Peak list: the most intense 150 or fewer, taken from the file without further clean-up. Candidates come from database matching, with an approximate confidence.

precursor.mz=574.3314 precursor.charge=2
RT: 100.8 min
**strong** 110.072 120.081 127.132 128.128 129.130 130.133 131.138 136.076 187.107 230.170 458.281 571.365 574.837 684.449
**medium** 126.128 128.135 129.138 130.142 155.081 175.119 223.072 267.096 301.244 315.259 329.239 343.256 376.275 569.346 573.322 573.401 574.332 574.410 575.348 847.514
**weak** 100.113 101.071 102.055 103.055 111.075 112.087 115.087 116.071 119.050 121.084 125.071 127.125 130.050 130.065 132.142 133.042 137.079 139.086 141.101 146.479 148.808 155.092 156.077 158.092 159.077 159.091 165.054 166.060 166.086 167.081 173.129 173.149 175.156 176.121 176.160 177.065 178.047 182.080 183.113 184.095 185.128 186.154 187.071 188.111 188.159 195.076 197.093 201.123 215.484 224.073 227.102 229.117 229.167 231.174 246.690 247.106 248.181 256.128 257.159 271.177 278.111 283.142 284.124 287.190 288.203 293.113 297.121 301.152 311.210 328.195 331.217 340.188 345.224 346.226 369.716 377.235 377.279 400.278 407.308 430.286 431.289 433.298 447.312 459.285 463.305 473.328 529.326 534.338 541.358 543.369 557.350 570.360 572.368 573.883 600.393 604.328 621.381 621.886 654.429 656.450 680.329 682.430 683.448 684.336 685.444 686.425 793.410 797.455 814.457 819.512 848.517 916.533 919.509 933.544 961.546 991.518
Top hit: [TMT6plex]-VELLYNPA [0.95]
PTMs: a TMT 6/10/11-plex tag on the N-terminus
Elemental formula: C51[13C]4H87N10[15N]O15
Calculated monoisotopic mass: 1146.6488 Da
Precursor mass error: -0.5 ppm
Share of listed intensity explained: 55%
Observed mass: 1146.648 Da
Termini: one end was not made by the enzyme
Residues whose order the peaks leave open: P7-A8
Identified fragments:
* 187.11 = y2
* 230.17 = whole tag
* 136.08 = immonium Y
* 128.13 = reporter ion
* 129.13 = reporter ion
* 571.37 = b3
* 684.45 = b4
* 131.14 = reporter ion
* 127.13 = reporter ion
* 130.13 = reporter ion
* 458.28 = b2
* 126.13 = reporter ion
* 128.14 = reporter ion
* 130.14 = reporter ion
* 574.33 = parent^2
* 847.51 = b5
* 129.14 = reporter ion
* 329.24 = b1
* 301.24 = a1
* 127.13 = reporter ion
* 284.12 = y3-NH3
* 572.37 = b3 isotope
* 459.29 = b2 isotope
* 102.06 = immonium E
* 961.55 = b6
* 430.29 = a2
* 543.37 = a3
* 188.11 = y2 isotope
* 137.08 = immonium Y isotope
* 231.17 = whole tag isotope
* 656.45 = a4
* 819.51 = a5
* 301.15 = y3
* 848.52 = b5 isotope
* 431.29 = a2 isotope
* 283.14 = y3-H2O
* 132.14 = reporter ion isotope

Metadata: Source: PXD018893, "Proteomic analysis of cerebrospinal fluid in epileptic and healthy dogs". Sample species: Canis lupus familiaris. Cerebrospinal fluid proteomes of healthy dogs, dogs with idiopathic epilepsy with or without antiepileptic medication, and dogs with seizures due to structural brain abnormalities were compared. Individual samples were TMT-labelled and multiplexed with a pooled internal standard. Protease: trypsin. The data come from Q Exactive Plus.